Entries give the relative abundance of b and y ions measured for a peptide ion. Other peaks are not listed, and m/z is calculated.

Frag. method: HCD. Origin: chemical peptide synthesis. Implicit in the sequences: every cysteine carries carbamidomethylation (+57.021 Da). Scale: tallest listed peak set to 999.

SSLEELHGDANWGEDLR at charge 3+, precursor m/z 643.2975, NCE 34
175.071 203 b2
175.119 249 y1
288.155 25 b3
288.203 999 y2
388.190 15 y6²⁺
403.230 113 y3
417.198 17 b4
532.273 95 y4
546.241 14 b5
589.294 726 y5
635.284 252 y11²⁺
659.325 14 b6
691.826 47 y12²⁺
756.347 32 y13²⁺
775.373 253 y6
796.384 47 b7
820.869 110 y14²⁺
853.405 21 b8
877.411 105 y15²⁺
889.416 89 y7
920.927 23 y16²⁺
960.453 158 y8
968.432 65 b9
1039.469 63 b10
1075.480 97 y9
1132.502 454 y10
1153.512 192 b11
1269.561 132 y11
1382.645 15 y12
1511.687 8 y13

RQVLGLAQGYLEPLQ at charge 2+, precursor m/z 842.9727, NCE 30
147.076 430 y1
260.160 220 y2
285.167 10 b2
357.213 999 y3
369.735 20 b7²⁺
384.235 30 b3
433.764 10 b8²⁺
462.275 80 b9²⁺
486.256 70 y4
497.319 60 b4
543.806 60 b10²⁺
554.341 20 b5
600.348 20 b11²⁺
664.870 10 b12²⁺
667.425 100 b6
738.462 80 b7
866.521 120 b8
923.542 110 b9
1086.605 160 b10
1199.690 160 b11
1301.710 100 y12
1328.732 969 b12
1538.869 50 b14

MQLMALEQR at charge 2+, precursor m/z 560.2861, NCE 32
175.119 90 y1
260.106 949 b2
303.178 220 y2
373.190 290 b3
374.195 40 y6²⁺
432.220 130 y3
545.304 200 y4
616.341 480 y5
747.382 669 y6
860.466 999 y7
988.524 80 y8

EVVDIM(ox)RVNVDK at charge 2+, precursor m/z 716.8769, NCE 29
147.113 549 y1
229.118 999 b2
262.140 809 y2
328.187 130 b3
361.208 220 y3
443.214 270 b4
475.251 230 y4
495.774 300 y8²⁺
553.287 210 y9²⁺
556.298 50 b5
574.320 100 y5
586.311 40 b10²⁺
602.821 769 y10²⁺
652.356 190 y11²⁺
730.421 200 y6
859.434 90 b7
877.456 260 y7
958.503 130 b8
990.540 280 y8
1072.546 220 b9
1105.567 529 y9
1171.614 270 b10
1204.635 559 y10
1286.641 350 b11

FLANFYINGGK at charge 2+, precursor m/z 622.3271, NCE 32
147.113 20 y1
204.134 30 y2
261.156 649 y3
332.197 90 b3
375.199 360 y4
446.240 40 b4
488.283 280 y5
593.308 20 b5
651.346 400 y6
798.414 300 y7
912.457 370 y8
983.499 999 b8
1096.579 90 y10

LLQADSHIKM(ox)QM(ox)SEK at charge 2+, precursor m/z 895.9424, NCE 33
147.113 214 y1
227.175 428 b2
276.155 214 y2
355.234 714 b3
363.187 642 y3
426.271 214 b4
510.223 143 y4
541.298 214 b5
582.281 143 y9²⁺
625.797 214 y10²⁺
628.330 143 b6
638.281 214 y5
683.310 214 y11²⁺
758.368 143 b13²⁺
765.389 856 b7
782.858 571 y13²⁺
785.317 143 y6
822.890 357 b14²⁺
839.400 357 y14²⁺
878.473 999 b8
913.412 714 y7
1006.568 357 b9
1026.496 214 y8
1163.555 285 y9
1250.587 285 y10
1281.662 143 b11
1365.614 285 y11
1436.651 285 y12